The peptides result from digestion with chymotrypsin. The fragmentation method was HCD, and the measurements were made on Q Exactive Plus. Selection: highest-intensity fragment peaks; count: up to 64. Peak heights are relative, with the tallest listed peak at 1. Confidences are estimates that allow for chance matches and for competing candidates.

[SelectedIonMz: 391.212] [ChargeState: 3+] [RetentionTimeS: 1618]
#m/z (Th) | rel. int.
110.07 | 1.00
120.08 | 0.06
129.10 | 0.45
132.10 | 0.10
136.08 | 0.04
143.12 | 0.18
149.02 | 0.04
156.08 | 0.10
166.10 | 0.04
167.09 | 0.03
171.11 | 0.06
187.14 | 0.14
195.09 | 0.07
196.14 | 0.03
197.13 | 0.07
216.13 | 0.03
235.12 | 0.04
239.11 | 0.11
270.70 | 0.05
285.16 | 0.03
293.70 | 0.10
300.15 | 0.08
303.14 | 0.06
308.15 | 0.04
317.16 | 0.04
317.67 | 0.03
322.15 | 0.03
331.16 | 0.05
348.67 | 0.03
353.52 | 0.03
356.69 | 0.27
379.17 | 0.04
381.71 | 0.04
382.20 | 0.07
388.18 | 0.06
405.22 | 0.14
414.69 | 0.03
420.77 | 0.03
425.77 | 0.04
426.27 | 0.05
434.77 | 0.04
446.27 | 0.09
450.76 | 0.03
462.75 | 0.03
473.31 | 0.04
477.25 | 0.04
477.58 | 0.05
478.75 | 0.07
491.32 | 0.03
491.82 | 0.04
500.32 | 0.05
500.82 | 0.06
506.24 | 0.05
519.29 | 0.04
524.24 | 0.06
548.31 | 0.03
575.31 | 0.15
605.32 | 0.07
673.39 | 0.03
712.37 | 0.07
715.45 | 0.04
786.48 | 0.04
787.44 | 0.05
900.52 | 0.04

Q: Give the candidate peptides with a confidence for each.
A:
#1 SKFPHESARL 99%

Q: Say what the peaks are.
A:
mz,ion
110.07,H immonium
120.08,F immonium
132.10,y1
216.13,b2
356.69,y6++
405.22,y7++
446.27,y4
478.75,y8++
575.31,y5
712.37,y6

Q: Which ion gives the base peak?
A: Peak m/z 110.07 -> H immonium: the immonium ion of histidine.